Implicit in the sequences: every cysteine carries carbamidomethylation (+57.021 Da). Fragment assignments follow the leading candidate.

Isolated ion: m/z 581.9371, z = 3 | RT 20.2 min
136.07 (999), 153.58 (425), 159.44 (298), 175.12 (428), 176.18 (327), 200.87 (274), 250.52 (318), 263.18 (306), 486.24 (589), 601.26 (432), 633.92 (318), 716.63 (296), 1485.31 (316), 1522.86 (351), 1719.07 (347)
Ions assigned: immonium Y 136.07, y4+ 486.24, y5+ 601.26, y1+ 175.12
Putative peptide: LNHGTVAADYTDHSSR
ID confidence: tentative
Neutral mass: 1742.789 Da

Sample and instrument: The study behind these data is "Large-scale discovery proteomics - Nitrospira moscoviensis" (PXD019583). Sample source (organism): Nitrospira moscoviensis. Sample conditions: run type: fraction series; strain: M-1; genome: NZ_CP011801.1; material: cells; medium: NOB mineral salts medium with nitrite; setting: membrane bioreactor, steady state; extract: soluble protein fraction, high pH reversed-phase fractionated; fraction: high pH fraction 8. Enzyme used for proteolysis: trypsin. Instrument | Q Exactive.